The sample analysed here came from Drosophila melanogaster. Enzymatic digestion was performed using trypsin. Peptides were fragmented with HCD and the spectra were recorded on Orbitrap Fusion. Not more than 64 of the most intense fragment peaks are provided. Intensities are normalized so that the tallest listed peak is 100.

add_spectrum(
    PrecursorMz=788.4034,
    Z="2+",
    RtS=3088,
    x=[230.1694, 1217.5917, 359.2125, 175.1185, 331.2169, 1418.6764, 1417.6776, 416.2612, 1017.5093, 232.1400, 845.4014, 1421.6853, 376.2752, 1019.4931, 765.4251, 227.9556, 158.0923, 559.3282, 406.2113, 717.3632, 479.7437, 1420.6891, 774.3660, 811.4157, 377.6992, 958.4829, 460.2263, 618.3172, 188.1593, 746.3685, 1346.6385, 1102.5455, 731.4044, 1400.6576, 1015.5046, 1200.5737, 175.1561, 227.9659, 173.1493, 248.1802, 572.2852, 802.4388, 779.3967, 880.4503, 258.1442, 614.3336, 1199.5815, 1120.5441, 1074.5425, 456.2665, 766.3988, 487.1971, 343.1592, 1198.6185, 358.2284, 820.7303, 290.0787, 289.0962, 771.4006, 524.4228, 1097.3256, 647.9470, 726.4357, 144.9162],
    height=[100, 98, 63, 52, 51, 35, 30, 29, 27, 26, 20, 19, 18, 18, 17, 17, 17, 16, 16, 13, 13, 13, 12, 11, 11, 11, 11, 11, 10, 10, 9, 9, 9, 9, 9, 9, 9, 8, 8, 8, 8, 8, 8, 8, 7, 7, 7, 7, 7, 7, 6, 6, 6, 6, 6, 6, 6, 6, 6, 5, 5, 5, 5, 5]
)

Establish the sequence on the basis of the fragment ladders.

Precursor m/z 788.4034 at 2+ works out to 1574.792 Da neutral mass.

Beginning at water plus a proton (19.018), read the y ions from the C-terminus:
y1 175.1185: +156.1007 = R
y2 232.1400: +57.0215 = G
y? 618.3172: +386.1772 = residues not identified by this step
y? 731.4044: +113.0872 = L/I
y? 802.4388: +71.0344 = A
y? 1019.4931: +217.0543 = possibly C(+57.02) + G (order not shown)
y? 1120.5441: +101.0510 = T
y? 1217.5917: +97.0476 = P
Going from the last y ion to the whole peptide (MH+): 358.21 = E with the terminal +229.16

b ladder as read from the N-terminus, with a proton (1.007) as the base:
b1 359.2125: +358.2052 = E with the terminal +229.16
b2 456.2665: +97.0540 = P
b4 614.3336: +158.0671 = possibly A + S, or G + T (order not shown)
b5 774.3660: +160.0324 = C(+57.02)
b6 845.4014: +71.0354 = A
b7 958.4829: +113.0815 = L/I
b8 1015.5046: +57.0217 = G
b9 1102.5455: +87.0409 = S

b 614.3336 plus y 1019.4931 differs from the neutral mass plus two protons by 57.02 = G
b 1102.5455 plus y 232.1400 differs from the neutral mass plus two protons by 242.12 = possibly E + L/I, or N + Q (order not shown)

From these steps alone: [+229.1629]-EPTGC[+57.0215]ALGS(242.12 Da)GR. Mass does not tell L from I, so L stands for either.

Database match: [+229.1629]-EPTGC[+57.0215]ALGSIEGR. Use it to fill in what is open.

242.12 Da is IE, whose residues add up to 242.127.
Total: 1574.793 Da calculated, 1574.792 Da from the precursor.

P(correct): 99%
Assigned peaks: y1+ (175.1185) | y2+ (232.1400) | y6+ (618.3172) | y7+ (731.4044) | y8+ (802.4388) | y10+ (1019.4931) | y11+ (1120.5441) | y12+ (1217.5917) | b1+ (359.2125) | b2+ (456.2665) | b4+ (614.3336) | b5+ (774.3660) | b6+ (845.4014) | b7+ (958.4829) | b8+ (1015.5046) | b9+ (1102.5455) | y1-NH3+ (158.0923) | y12-H2O+ (1199.5815) | y12-NH3+ (1200.5737) | a1+ (331.2169) | a5+ (746.3685) | a9+ (1074.5425) | precursor-H2O++ (779.3967) | internal-LGS (258.1442) | internal-GC[+57.0215]A (289.0962) | internal-PTGC[+57.0215]A (487.1971) | whole tag (230.1694)